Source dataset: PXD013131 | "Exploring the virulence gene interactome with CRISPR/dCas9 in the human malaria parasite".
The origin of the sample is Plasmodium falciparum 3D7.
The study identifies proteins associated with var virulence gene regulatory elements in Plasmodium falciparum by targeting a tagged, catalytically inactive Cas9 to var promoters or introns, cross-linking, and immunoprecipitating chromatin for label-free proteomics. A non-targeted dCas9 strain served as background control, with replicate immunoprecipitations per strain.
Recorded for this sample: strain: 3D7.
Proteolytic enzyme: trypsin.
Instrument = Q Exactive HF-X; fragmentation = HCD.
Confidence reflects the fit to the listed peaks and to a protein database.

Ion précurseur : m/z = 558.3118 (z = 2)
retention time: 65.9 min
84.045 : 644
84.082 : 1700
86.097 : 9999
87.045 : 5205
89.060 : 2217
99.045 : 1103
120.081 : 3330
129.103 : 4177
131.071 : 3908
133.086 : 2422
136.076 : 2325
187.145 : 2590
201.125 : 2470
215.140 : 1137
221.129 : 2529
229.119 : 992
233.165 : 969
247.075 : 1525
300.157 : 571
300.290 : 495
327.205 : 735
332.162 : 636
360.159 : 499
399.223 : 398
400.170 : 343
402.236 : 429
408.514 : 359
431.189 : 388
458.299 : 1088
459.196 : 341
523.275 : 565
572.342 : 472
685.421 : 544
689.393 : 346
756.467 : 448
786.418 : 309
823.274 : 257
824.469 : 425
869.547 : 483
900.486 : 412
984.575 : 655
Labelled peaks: [(458.299, "y4"), (572.342, "y5"), (685.421, "y6"), (756.467, "y7"), (869.547, "y8"), (984.575, "y9"), (247.075, "b2"), (360.159, "b3"), (332.162, "a3"), (300.157, "int DLA"), (327.205, "int PTK"), (84.082, "imm. K-NH3"), (86.097, "imm. L/I")]
Likeliest peptide: MDLALNPTKL, 99%
PTMs: none
Error: +3.1 ppm
Explained intensity: 32%
Backbone bonds with an ion: 6 of 9
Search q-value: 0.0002
Source protein: MSP7-like protein (PF3D7_1334500, Q8IDY3)
Species: Plasmodium falciparum